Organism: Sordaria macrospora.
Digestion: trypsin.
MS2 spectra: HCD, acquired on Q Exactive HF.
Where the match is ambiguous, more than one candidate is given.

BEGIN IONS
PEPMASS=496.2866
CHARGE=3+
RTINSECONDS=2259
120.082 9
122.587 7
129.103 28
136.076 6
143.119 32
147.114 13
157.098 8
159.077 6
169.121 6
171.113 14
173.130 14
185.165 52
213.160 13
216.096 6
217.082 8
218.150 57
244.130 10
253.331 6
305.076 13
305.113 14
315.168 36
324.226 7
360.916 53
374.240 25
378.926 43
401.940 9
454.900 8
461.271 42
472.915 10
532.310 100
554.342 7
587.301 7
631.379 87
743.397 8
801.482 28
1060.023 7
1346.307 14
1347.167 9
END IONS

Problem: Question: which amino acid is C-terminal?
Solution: Lysine, symbol K.

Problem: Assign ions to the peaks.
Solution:
- 129.103: y1-H2O
- 143.119: int(GI-CO)
- 147.114: y1
- 157.098: int(GV)
- 159.077: int(TG)
- 171.113: int(GI)
- 185.165: a2
- 213.160: b2
- 217.082: int(SE)
- 218.150: y2
- 244.130: int(SGV)
- 315.168: int(TGVG)
- 374.240: y4
- 461.271: y5
- 532.310: y6
- 587.301: b6
- 631.379: y7
- 743.397: b8
- 801.482: y9

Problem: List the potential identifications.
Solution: LVSETGVGIVASGVAK 99%

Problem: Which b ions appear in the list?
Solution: b2, b6 and b8.

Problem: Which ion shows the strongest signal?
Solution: At m/z 532.310: y6, corresponding to the last 6 residues (ASGVAK), charge 1+.

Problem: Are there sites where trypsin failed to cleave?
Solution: None.

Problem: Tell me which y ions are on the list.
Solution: y1, y2, y4, y5, y6, y7 and y9.